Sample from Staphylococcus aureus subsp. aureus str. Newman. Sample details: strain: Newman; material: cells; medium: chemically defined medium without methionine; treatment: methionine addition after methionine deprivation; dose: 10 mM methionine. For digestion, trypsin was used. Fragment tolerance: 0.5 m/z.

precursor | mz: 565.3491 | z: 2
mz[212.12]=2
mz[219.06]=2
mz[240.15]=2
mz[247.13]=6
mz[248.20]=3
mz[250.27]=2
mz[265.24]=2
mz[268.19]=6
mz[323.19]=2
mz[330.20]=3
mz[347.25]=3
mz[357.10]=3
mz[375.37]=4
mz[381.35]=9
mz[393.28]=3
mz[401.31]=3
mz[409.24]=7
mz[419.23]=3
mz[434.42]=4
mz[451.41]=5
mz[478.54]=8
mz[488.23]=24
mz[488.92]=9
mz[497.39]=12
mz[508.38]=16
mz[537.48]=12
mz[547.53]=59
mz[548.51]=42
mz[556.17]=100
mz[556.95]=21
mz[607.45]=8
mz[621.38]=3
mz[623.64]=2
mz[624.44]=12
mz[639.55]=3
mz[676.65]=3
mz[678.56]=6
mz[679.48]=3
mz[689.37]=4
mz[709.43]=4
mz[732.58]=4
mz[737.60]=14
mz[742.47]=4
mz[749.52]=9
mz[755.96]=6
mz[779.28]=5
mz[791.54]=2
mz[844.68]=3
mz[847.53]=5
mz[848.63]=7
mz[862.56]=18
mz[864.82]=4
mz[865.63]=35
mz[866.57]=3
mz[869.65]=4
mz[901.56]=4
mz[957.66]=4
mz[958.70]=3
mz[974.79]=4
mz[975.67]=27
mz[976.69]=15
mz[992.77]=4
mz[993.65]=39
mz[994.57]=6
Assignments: 247.13 b2-H2O, 250.27 y2-H2O, 265.24 b2, 268.19 y2, 381.35 y3, 393.28 b3, 497.39 y8++, 556.17 precursor-H2O++, 607.45 y5-NH3, 624.44 y5, 737.60 y6, 749.52 b6, 847.53 y7-H2O, 848.63 y7-NH3, 862.56 b7, 865.63 y7, 866.57 y7 iso1, 957.66 b8-H2O, 975.67 b8, 976.69 b8 iso1, 993.65 y8, 994.57 y8 iso1
Candidates:
#1 K[Label:13C(6)15N(2)]QQINEILK[Label:13C(6)15N(2)] (confident)
Formula: C37[13C]12H88N10[15N]4O15 | Monoisotopic mass: 1128.6838 Da | Share of listed intensity explained: 53% | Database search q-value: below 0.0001 | Protein: Putative TrmH family tRNA/rRNA methyltransferase (NWMN_0494, Q9AGT0) | Observed mass: 1128.684 Da | Order not shown by the fragments: N5-E6